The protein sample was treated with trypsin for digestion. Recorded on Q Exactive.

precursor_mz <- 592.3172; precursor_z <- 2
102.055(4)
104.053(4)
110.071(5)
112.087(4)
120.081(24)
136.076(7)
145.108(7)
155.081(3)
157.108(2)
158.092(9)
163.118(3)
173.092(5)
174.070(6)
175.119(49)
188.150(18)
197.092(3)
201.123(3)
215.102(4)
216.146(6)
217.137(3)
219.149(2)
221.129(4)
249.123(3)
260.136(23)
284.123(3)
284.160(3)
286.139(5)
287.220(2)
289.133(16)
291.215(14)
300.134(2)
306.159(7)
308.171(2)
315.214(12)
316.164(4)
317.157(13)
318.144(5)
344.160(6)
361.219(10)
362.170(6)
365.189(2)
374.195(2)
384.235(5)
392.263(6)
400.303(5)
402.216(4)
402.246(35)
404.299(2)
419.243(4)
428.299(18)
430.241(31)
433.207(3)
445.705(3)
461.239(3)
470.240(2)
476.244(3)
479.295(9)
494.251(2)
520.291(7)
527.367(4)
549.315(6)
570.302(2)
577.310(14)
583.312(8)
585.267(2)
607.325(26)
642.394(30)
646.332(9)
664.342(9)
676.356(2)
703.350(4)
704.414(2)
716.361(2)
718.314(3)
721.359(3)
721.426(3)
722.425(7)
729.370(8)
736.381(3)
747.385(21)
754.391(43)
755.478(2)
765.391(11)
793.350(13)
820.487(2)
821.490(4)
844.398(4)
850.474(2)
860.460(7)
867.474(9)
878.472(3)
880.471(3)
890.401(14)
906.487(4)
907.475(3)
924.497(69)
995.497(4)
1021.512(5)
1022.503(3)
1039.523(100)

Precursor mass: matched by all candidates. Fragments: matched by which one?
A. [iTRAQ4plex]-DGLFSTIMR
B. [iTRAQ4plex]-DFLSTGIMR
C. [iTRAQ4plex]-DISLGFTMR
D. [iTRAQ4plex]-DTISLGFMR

Best fit: A
Matching b and y ions: 15 for A, 11 for B, 5 for C and 5 for D.

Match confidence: 99%
Peak assignments: 104.05 imm(M), 112.09 imm(R-NH3), 120.08 imm(F), 145.11 whole tag, 157.11 y1-H2O, 158.09 y1-NH3, 175.12 y1, 260.14 b1, 289.13 y2-NH3, 306.16 y2, 317.16 b2, 402.22 y3-NH3, 402.25 a3, 419.24 y3, 430.24 b3, 520.29 y4, 549.32 a4, 577.31 b4, 583.31 parent-H2O^2+, 607.33 y5, 646.33 b5-H2O, 664.34 b5, 736.38 y6-H2O, 747.39 b6-H2O, 754.39 y6, 765.39 b6, 850.47 a7, 860.46 b7-H2O, 867.47 y7, 878.47 b7, 906.49 y8-H2O, 907.48 y8-NH3, 924.50 y8